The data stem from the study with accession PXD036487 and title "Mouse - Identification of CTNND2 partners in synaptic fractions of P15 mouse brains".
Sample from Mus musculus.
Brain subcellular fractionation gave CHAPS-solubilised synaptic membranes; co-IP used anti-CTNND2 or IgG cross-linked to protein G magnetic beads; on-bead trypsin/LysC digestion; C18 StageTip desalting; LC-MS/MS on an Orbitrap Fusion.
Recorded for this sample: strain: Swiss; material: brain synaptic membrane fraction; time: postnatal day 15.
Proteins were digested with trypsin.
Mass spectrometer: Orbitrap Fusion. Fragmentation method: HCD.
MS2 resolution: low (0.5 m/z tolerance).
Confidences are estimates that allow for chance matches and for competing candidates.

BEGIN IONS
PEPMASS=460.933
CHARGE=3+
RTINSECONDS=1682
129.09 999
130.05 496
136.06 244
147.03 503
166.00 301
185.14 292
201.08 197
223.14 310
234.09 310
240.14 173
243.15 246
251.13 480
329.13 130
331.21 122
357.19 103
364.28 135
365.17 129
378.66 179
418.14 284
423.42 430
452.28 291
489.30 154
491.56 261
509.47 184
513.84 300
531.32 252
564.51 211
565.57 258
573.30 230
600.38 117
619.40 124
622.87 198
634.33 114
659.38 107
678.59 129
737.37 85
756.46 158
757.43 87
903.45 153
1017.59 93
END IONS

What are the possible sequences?
IHINEDKISALK - near certain, 99%

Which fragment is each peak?
129.09: y1-H2O; 147.03: y1; 166.00: y3^2; 223.14: a2; 243.15: y2-NH3; 251.13: b2; 331.21: y3; 364.28: b3; 418.14: y4; 423.42: y11^3; 452.28: y8^2; 509.47: y9^2; 531.32: y5; 634.33: y11^2; 659.38: y6; 903.45: y8; 1017.59: y9

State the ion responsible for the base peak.
The m/z 129.09 peak is y1-H2O, meaning the last residue (K), charge 1+ after loss of water.